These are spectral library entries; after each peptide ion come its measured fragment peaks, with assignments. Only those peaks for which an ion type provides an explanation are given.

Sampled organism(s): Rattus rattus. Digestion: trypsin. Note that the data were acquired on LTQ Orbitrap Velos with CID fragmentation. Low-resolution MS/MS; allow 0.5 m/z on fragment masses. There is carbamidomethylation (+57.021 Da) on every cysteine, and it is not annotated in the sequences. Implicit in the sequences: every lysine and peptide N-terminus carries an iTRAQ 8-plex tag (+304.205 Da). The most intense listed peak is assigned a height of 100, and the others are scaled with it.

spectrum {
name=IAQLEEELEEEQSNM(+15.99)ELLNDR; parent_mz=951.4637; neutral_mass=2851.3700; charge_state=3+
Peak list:
290.2, int 40.7 y2
404.3, int 97.1 y3
405.3, int 21.9 y3 13C
517.3, int 97.6 y4
630.4, int 45.0 y5
702.6, int 27.4 a4
759.5, int 53.2 y6
859.7, int 63.0 b5
988.7, int 37.6 b6
1020.6, int 77.7 y8
1021.7, int 25.0 y8 13C
1089.6, int 29.2 y9-18
1107.6, int 83.1 y9
1108.7, int 54.5 y9 13C
1117.7, int 100.0 b7
1230.9, int 70.3 b8
1231.9, int 48.4 b8 13C
1235.7, int 28.9 y10
1359.9, int 35.6 b9
1489.0, int 54.5 b10
1490.0, int 53.3 b10 13C
1617.9, int 39.0 b11
1619.1, int 47.7 b11 13C
}
Posterior probability: 99%

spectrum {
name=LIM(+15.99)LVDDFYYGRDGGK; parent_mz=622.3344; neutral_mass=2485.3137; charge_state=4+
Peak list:
339.9, int 19.2 b3(2+)
396.4, int 15.3 b4(2+)
418.4, int 14.7 b1
419.3, int 3.5 b1 13C
446.0, int 20.0 b5(2+)
447.4, int 29.9 y6(2+)
508.4, int 4.9 y2
528.9, int 35.8 y7(2+)
531.4, int 25.7 b2
532.4, int 6.2 b2 13C
565.4, int 4.5 y3
634.6, int 7.5 b8(2+)
678.5, int 30.2 b3
679.5, int 10.9 b3 13C
684.2, int 17.2 y9(2+)
716.2, int 10.4 b9(2+)
741.6, int 16.4 y10(2+)
791.5, int 25.3 b4
792.6, int 10.0 b4 13C
797.7, int 6.4 b10(2+)
799.2, int 100.0 y11(2+)
848.8, int 16.8 y12(2+)
890.7, int 5.4 b5
905.3, int 13.6 y13(2+)
1120.7, int 10.6 b7
1121.7, int 4.0 b7 13C
1267.7, int 5.7 b8
}
Posterior probability: 99%

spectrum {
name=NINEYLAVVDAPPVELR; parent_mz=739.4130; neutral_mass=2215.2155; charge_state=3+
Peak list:
355.8, int 2.0 y6(2+)
417.4, int 2.2 y3
469.9, int 4.7 b5(2+)
526.4, int 19.8 b6(2+)
562.0, int 50.3 b7(2+)
611.5, int 54.0 b8(2+)
661.1, int 22.3 b9(2+)
710.5, int 100.0 y6
711.5, int 31.0 y6 13C
754.2, int 27.2 b11(2+)
775.5, int 3.7 b4
781.5, int 10.2 y7
782.6, int 4.4 y7 13C
896.5, int 18.5 y8
897.5, int 8.2 y8 13C
938.6, int 6.5 b5
939.5, int 2.0 b5 13C
965.2, int 2.3 b15(2+)
995.6, int 8.5 y9
996.6, int 4.6 y9 13C
1051.6, int 4.9 b6
1052.7, int 2.4 b6 13C
1122.7, int 14.9 b7
1123.6, int 7.3 b7 13C
1221.7, int 4.8 b8
1222.6, int 1.9 b8 13C
1506.8, int 2.5 b11
1507.8, int 2.2 b11 13C
}
Posterior probability: 99%

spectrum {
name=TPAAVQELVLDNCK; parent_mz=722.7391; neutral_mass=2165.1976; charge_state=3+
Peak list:
406.4, int 33.3 b1
451.4, int 30.6 y1
477.4, int 7.2 y5(2+)
492.4, int 11.4 b7-18(2+)
501.4, int 90.0 b7(2+)
527.0, int 7.3 y6(2+)
558.0, int 100.0 b8(2+)
598.5, int 7.4 b9-18(2+)
607.6, int 88.9 b9(2+)
611.4, int 32.1 y2
645.5, int 16.9 b4
664.1, int 10.4 b10(2+)
744.6, int 33.1 b5
745.6, int 7.6 b5 13C
823.5, int 15.2 y12-18(2+) or y4-17
840.5, int 86.4 y4
841.5, int 24.9 y4 13C
858.7, int 37.5 b13(2+)
936.6, int 14.6 y5-17
953.6, int 64.5 y5
954.6, int 21.5 y5 13C
1001.6, int 31.9 b7
1002.7, int 10.9 b7 13C
1052.7, int 13.4 y6
1114.7, int 15.1 b8
1213.7, int 15.9 b9
1214.7, int 8.2 b9 13C
}
Posterior probability: 99%

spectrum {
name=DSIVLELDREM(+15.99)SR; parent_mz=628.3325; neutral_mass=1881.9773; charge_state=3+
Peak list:
347.8, int 53.3 y5(2+)
420.3, int 100.0 b1
507.3, int 38.9 b2
592.4, int 21.1 a3
719.5, int 81.8 b4
720.4, int 21.0 b4 13C
732.7, int 52.8 y12(2+)
738.1, int 63.6 b10(2+)
832.5, int 63.1 b5
961.6, int 39.0 b6
1189.7, int 59.2 b8
1190.7, int 24.7 b8 13C
}
Posterior probability: 99%